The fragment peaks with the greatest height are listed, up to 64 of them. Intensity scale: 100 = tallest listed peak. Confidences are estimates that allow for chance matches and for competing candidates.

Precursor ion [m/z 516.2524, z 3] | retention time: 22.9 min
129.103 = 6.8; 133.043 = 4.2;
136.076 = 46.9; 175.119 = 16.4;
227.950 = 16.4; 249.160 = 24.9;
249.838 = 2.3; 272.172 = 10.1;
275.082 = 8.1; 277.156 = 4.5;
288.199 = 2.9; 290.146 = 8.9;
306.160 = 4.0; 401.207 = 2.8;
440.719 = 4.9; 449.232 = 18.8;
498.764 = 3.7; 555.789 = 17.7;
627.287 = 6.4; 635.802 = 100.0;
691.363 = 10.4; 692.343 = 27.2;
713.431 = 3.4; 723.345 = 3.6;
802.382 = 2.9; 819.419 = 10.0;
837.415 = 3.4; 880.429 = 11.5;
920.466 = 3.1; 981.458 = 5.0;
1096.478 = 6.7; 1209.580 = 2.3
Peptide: YLC[+57.0215]NVPQRPEDR
Reliability: 0.99
Runners-up: none
Elemental formula: C65H103N21O21S
Calculated mass: 1545.7358 Da
Precursor error: -0.3 ppm
Cleavages seen: 7 of 11
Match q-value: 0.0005
Species: Heterocephalus glaber
Measured neutral mass: 1545.735 Da
Ions assigned: 133.04 C(cam) immonium; 136.08 Y immonium; 175.12 y1; 249.16 a2; 275.08 internal C[+57.0215]N; 277.16 b2; 290.15 y2; 440.72 y7-NH3++; 449.23 y7++; 498.76 y8++; 555.79 y9++; 627.29 y10-NH3++; 635.80 y10++; 692.34 y11++; 723.35 internal PQRPED; 880.43 y7-NH3

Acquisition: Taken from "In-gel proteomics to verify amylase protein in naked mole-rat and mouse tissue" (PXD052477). Species listed for the study: Mus musculus and Heterocephalus glaber. The sample: extract: in-gel tryptic digest. Digested with trypsin. Fragmentation by HCD; spectra measured on Orbitrap Exploris 480.